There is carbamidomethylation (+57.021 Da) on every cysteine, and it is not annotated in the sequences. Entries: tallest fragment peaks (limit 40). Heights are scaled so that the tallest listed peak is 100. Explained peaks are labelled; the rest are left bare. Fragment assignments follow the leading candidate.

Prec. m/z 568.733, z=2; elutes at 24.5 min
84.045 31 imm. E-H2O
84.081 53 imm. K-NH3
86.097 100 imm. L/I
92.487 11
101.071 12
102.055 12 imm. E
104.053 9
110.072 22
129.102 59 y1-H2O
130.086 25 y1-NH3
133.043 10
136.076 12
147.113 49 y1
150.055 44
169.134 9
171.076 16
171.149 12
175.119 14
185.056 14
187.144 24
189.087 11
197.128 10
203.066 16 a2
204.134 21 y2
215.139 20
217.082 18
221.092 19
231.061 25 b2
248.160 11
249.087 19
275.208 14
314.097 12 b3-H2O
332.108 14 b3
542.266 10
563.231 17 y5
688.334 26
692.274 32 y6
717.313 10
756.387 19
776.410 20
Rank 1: DDTLEDDEGK
How sure: very high, 99%
Other contenders: -
Molecular formula: C44H69N11O24 | Monoisotopic mass: 1135.4517 Da | Intensity explained: 53% | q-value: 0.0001 | Observed mass: 1135.451 Da | Residues whose order the peaks leave open: D6-E8

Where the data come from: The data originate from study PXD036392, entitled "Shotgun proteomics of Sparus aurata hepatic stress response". Taxon: Sparus aurata. Experimental condition: material: liver; trial: net handling; time: 45 days. Enzyme used for proteolysis: trypsin. Acquisition was done on Q Exactive.